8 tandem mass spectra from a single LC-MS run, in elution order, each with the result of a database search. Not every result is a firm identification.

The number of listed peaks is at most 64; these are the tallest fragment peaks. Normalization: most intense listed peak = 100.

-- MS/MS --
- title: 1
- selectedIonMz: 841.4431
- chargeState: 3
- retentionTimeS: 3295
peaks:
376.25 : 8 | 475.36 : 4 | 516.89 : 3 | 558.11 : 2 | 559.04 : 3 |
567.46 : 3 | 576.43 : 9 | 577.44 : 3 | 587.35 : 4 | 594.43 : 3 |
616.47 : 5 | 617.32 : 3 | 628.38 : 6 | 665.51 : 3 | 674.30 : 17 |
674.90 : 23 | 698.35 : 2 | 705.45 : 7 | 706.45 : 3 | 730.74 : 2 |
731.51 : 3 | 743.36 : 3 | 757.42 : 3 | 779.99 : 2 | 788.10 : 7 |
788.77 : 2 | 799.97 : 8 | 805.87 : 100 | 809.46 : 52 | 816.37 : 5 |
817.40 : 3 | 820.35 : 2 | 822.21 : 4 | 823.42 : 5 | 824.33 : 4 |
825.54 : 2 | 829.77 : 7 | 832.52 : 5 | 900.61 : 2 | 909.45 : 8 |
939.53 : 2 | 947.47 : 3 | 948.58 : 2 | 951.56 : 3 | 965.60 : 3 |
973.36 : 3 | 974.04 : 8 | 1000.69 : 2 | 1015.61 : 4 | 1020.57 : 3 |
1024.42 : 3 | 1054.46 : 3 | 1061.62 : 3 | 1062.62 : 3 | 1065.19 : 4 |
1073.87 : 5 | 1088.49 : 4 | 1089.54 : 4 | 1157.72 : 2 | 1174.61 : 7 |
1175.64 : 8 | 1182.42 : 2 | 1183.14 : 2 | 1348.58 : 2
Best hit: (+229.16)-DRDSISETVDLN(+0.98)NQETVK(+229.16)
Estimated confidence: speculative
Next best: (+229.16)-DRDSISETVDLNNQETVK(+229.16) selected as M+1 (speculative); (+229.16)-DRDSISETVDLNN(+0.98)QETVK(+229.16) (speculative); (+229.16)-DRDSISETVDLNNQ(+0.98)ETVK(+229.16) (speculative)
The 1 Da shift has two readings: isotope or deamidation.
Protein's organism: Homo sapiens
Annotation (best match): {"376.25": "y1+", "475.36": "y2+", "576.43": "y3+", "577.44": "y3+ isotope", "616.47": "b3+", "674.30": "b10++", "705.45": "y4+", "706.45": "y4+ isotope", "816.37": "b5+", "817.40": "b5+ isotope", "909.45": "b14++", "947.47": "y6+", "948.58": "y6+ isotope", "974.04": "b15++", "1175.64": "y8+"}

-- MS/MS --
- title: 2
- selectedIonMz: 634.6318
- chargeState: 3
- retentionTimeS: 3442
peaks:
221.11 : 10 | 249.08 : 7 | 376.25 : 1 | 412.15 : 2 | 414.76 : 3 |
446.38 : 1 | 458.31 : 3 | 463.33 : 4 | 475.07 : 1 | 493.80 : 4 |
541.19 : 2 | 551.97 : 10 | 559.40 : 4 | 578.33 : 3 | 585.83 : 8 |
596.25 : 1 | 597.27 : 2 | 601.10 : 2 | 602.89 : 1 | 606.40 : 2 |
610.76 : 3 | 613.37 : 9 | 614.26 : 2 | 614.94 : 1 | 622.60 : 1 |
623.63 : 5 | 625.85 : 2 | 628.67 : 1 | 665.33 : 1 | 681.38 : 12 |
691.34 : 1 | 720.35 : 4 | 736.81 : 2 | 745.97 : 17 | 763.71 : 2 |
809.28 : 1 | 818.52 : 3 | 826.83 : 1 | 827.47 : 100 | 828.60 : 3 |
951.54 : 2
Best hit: TFYEDEMASHLDSK(+229.16)
Estimated confidence: firm
Calculated mass: 1900.8716 Da
Bonds covered: 9 of 13
Protein's organism: Homo sapiens
Annotation: {"221.11": "a2+", "249.08": "b2+", "414.76": "y5++", "458.31": "y6++", "463.33": "y2+", "493.80": "y7++", "551.97": "y12+++", "559.40": "y8++", "578.33": "y3+", "681.38": "y10++", "720.35": "b12++", "745.97": "y11++", "818.52": "y12-H2O++", "827.47": "y12++"}

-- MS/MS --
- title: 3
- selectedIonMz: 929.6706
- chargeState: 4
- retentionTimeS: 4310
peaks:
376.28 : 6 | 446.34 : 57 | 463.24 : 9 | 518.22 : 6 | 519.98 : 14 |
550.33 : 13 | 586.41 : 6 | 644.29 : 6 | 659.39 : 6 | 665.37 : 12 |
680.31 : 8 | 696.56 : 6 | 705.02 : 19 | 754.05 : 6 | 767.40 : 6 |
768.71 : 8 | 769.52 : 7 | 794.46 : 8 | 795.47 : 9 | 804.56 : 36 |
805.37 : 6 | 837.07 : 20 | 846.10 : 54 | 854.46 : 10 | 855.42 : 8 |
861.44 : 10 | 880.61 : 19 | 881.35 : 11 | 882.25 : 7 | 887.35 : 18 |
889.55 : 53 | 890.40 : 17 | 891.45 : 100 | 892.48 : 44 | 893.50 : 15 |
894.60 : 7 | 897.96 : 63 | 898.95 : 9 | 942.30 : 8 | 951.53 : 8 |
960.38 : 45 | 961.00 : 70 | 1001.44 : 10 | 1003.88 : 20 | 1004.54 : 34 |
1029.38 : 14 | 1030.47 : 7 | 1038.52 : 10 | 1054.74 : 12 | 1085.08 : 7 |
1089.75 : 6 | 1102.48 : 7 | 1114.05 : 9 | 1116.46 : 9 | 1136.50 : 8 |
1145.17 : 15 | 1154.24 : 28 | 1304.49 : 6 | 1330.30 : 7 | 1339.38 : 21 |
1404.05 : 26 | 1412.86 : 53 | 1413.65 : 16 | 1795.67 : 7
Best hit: (+229.16)-TDSFSSM(+15.99)TSDSDTTSPTGQQPSDAFPEDSSK(+229.16) selected as M+1
Estimated confidence: firm
Calculated mass: 3713.6416 Da
Bonds covered: 20 of 30
Protein's organism: Homo sapiens
Annotation: {"376.28": "y1+", "446.34": "b2+", "463.24": "y2+", "519.98": "y7++", "550.33": "y3+", "665.37": "y4+", "680.31": "b4+", "705.02": "y11++", "754.05": "b12++", "767.40": "b5+", "794.46": "y5+", "804.56": "b13++", "854.46": "b6+", "861.44": "y14++", "889.55": "b15-H2O++", "891.45": "y6+", "892.48": "y6+ isotope", "951.53": "y16-H2O++", "960.38": "y16++", "1001.44": "b7+", "1003.88": "y17++", "1038.52": "y7+", "1054.74": "y18++", "1102.48": "b8+", "1145.17": "b20-H2O++", "1154.24": "b20++", "1304.49": "b10+", "1330.30": "b24-H2O++", "1339.38": "b24++", "1412.86": "b25++", "1795.67": "b15+"}

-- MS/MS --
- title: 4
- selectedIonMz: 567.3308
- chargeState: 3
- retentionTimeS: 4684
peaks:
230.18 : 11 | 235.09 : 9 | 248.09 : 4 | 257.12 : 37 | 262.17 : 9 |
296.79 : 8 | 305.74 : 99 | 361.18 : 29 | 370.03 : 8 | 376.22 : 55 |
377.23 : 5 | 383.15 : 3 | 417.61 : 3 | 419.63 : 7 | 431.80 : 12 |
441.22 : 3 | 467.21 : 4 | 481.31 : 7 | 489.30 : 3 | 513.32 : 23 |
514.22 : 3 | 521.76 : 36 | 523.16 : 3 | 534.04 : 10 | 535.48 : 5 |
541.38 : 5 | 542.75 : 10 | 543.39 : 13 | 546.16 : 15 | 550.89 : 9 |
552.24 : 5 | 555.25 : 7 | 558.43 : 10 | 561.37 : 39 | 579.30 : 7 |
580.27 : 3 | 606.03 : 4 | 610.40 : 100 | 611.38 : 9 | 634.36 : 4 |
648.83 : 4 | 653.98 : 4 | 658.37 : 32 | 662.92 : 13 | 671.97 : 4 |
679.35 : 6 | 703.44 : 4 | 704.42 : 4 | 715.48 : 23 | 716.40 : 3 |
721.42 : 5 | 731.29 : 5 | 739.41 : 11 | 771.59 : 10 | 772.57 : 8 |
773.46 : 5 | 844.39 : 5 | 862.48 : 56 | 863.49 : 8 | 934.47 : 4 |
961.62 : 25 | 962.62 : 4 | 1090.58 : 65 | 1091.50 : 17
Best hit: (+229.16)-LTVN(+0.98)GFVEPHK(+229.16)
Estimated confidence: firm
Calculated mass: 1698.9711 Da
Bonds covered: 9 of 10
Protein's organism: Homo sapiens
Annotation: {"257.12": "y2++", "305.74": "y3++", "376.22": "y1+", "377.23": "y1+ isotope", "431.80": "b6++", "481.31": "b7++", "513.32": "y2+", "514.22": "y2+ isotope", "521.76": "y7++", "543.39": "b3+", "546.16": "b8++", "561.37": "prec-H2O+++", "579.30": "y8++", "610.40": "y3+", "611.38": "y3+ isotope", "658.37": "b4+", "662.92": "b10++", "679.35": "y10++", "715.48": "b5+", "716.40": "b5+ isotope", "721.42": "y4-H2O+", "739.41": "y4+", "862.48": "b6+", "863.49": "b6+ isotope", "961.62": "b7+", "962.62": "b7+ isotope", "1090.58": "b8+", "1091.50": "b8+ isotope"}

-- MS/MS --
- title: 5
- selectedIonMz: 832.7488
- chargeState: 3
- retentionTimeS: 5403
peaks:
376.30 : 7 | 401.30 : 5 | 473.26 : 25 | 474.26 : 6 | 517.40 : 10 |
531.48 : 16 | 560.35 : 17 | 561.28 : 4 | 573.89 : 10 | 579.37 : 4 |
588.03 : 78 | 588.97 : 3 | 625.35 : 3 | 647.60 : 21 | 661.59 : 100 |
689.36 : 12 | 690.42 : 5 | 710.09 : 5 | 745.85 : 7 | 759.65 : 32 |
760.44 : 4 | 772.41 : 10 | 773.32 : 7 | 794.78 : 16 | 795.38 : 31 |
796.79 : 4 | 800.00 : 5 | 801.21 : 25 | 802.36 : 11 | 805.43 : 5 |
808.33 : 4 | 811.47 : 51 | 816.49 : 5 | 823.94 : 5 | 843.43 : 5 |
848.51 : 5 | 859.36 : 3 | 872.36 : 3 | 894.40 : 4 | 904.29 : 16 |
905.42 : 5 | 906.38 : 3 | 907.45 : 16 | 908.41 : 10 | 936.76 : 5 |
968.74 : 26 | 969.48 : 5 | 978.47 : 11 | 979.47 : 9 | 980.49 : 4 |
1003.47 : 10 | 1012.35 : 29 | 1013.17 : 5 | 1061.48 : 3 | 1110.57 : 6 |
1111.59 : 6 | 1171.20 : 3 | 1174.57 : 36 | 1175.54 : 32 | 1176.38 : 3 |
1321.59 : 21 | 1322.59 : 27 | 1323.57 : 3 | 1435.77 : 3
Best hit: (+229.16)-C(+57.02)C(+57.02)NHPYLFPVAAM(+15.99)ESPK(+229.16) selected as M+1
Estimated confidence: fair
Next best: (+229.16)-C(+57.02)C(+57.02)N(+0.98)HPYLFPVAAM(+15.99)ESPK(+229.16) (speculative)
The 1 Da shift has two readings: isotope or deamidation.
Protein's organism: Homo sapiens
Annotation (best match): {"376.30": "y1+", "401.30": "b4++", "473.26": "y2+", "474.26": "y2+ isotope", "531.48": "b6++", "560.35": "y3+", "561.28": "y3+ isotope", "588.03": "y9++", "661.59": "y10++ or b8++", "689.36": "y4+", "690.42": "y4+ isotope", "759.65": "b10++", "795.38": "b11++", "801.21": "b4+", "802.36": "b4+ isotope", "904.29": "b13++", "907.45": "y6+", "908.41": "y6+ isotope", "968.74": "b14++", "978.47": "y7+", "1012.35": "b15++", "1061.48": "b6+", "1174.57": "y9+", "1175.54": "y9+ isotope", "1321.59": "b8+ or y10+"}

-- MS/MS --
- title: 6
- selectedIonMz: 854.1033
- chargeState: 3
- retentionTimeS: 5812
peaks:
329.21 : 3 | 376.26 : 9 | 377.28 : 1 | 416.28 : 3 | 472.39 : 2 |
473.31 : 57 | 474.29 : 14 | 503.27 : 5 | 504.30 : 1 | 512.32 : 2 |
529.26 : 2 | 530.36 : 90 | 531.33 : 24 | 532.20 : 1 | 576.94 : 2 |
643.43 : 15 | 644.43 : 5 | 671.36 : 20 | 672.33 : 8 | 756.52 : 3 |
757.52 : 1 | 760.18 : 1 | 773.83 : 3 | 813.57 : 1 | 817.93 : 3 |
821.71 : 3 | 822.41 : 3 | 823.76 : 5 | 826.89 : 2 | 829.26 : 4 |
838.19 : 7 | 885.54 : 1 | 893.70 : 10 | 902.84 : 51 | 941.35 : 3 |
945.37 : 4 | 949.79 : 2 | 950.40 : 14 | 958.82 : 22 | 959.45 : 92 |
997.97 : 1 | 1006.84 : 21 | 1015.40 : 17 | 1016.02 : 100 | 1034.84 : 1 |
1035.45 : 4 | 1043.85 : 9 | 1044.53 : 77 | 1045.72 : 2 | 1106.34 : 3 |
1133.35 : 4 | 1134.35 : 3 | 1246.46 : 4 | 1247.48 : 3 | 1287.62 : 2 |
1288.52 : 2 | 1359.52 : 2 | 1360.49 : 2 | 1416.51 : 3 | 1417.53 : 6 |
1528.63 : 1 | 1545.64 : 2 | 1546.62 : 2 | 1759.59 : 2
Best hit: (+229.16)-VSSPAPM(+15.99)EGGEEEEELLGPK(+229.16) selected as M+1
Estimated confidence: firm
Calculated mass: 2558.2827 Da
Bonds covered: 14 of 19
Protein's organism: Homo sapiens
Annotation: {"329.21": "b1+", "376.26": "y1+", "377.28": "y1+ isotope", "416.28": "b2+", "473.31": "y2+", "474.29": "y2+ isotope", "503.27": "b3+", "504.30": "b3+ isotope", "512.32": "y3-H2O+", "530.36": "y3+", "531.33": "y3+ isotope", "643.43": "y4+", "671.36": "b5+", "672.33": "b5+ isotope", "756.52": "y5+", "757.52": "y5+ isotope", "773.83": "b13++", "885.54": "y6+", "893.70": "b15-H2O++", "902.84": "b15++", "950.40": "b16-H2O++ or b16-NH3++", "958.82": "b16++", "1006.84": "b17-H2O++ or b17-NH3++", "1015.40": "b17++", "1043.85": "b18++", "1044.53": "b8+", "1045.72": "b8+ isotope", "1287.62": "b11+", "1416.51": "b12+", "1545.64": "b13+"}

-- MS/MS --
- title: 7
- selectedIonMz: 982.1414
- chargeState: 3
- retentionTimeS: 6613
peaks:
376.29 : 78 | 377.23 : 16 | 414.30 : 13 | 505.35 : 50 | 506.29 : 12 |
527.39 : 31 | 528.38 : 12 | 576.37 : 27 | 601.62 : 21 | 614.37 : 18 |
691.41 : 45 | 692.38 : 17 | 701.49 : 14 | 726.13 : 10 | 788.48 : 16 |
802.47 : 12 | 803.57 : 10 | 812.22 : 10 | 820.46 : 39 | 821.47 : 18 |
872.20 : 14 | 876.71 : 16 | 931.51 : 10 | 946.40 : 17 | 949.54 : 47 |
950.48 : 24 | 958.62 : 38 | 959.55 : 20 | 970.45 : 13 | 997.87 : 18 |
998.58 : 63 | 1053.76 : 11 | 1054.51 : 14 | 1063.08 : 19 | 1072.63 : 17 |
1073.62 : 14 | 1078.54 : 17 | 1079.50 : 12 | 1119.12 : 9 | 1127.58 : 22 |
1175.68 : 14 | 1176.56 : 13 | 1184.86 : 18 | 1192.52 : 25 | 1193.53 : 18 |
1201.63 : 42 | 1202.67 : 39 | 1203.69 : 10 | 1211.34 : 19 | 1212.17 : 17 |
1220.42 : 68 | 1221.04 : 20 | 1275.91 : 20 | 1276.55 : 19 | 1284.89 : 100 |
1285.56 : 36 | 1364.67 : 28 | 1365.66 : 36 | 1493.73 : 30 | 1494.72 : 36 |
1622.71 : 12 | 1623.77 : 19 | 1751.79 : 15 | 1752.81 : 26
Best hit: (+229.16)-ALLSSSGLN(+0.98)EYEEENEEEDAEK(+229.16)
Estimated confidence: speculative
Next best: (+229.16)-ALLSSSGLNEYEEENEEEDAEK(+229.16) selected as M+1 (speculative); (+229.16)-ALLSSSGLNEYEEEN(+0.98)EEEDAEK(+229.16) (speculative)
The 1 Da shift has two readings: isotope or deamidation.
Protein's organism: Homo sapiens
Annotation (best match): {"376.29": "y1+", "377.23": "y1+ isotope", "414.30": "b2+", "505.35": "y2+", "506.29": "y2+ isotope", "527.39": "b3+", "528.38": "b3+ isotope", "576.37": "y3+", "614.37": "b4+", "691.41": "y4+", "692.38": "y4+ isotope", "701.49": "b5+", "726.13": "y10++", "788.48": "b6+", "802.47": "y5-H2O+", "820.46": "y5+", "821.47": "y5+ isotope", "872.20": "y12++", "931.51": "y6-H2O+", "949.54": "y6+", "950.48": "y6+ isotope", "958.62": "b8+", "959.55": "b8+ isotope", "998.58": "b16++", "1063.08": "b17++", "1078.54": "y7+", "1079.50": "y7+ isotope", "1127.58": "b18++", "1192.52": "y8+", "1193.53": "y8+ isotope", "1220.42": "b20++", "1284.89": "b21++", "1365.66": "b11+", "1494.72": "b12+", "1623.77": "b13+", "1752.81": "b14+"}

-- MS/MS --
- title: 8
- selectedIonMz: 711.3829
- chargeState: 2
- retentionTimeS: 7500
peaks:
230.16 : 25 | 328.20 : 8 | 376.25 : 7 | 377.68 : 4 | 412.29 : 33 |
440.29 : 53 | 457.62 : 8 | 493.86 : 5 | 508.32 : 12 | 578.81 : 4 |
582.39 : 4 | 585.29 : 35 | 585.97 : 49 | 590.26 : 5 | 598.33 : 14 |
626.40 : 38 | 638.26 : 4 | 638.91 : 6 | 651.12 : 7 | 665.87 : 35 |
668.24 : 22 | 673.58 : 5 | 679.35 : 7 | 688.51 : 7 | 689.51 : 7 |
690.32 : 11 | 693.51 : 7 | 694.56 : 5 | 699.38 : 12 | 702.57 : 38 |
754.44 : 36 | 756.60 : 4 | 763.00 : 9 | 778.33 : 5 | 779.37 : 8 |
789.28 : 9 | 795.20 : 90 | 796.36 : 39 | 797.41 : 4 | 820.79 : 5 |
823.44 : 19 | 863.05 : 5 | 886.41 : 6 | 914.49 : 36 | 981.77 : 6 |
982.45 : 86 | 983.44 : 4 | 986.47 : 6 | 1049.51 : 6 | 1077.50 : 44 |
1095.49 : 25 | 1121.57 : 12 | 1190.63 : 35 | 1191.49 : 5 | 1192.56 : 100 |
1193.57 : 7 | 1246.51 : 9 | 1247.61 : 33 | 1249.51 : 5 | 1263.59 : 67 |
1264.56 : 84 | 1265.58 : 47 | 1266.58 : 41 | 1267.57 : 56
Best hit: (+229.16)-PLWQC(+57.02)YLGR
Estimated confidence: firm
Calculated mass: 1420.7488 Da
Bonds covered: 8 of 8
Protein's organism: Homo sapiens
Annotation: {"328.20": "y3-NH3+", "412.29": "a2+", "440.29": "b2+", "508.32": "y4+", "598.33": "a3+", "626.40": "b3+", "668.24": "y5+", "702.57": "prec-H2O++", "754.44": "b4+", "778.33": "y6-H2O+", "779.37": "y6-NH3+", "796.36": "y6+", "797.41": "y6+ isotope", "886.41": "a5+", "914.49": "b5+", "982.45": "y7+", "983.44": "y7+ isotope", "1049.51": "a6+", "1077.50": "b6+", "1095.49": "y8+", "1190.63": "b7+", "1191.49": "b7+ isotope", "1247.61": "b8+"}

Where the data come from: Sample source (organism): Homo sapiens. The protease here was trypsin. The spectra come from Orbitrap Fusion Lumos, and fragmentation was by CID. Fragment masses are of low resolution, good to about 0.5 m/z.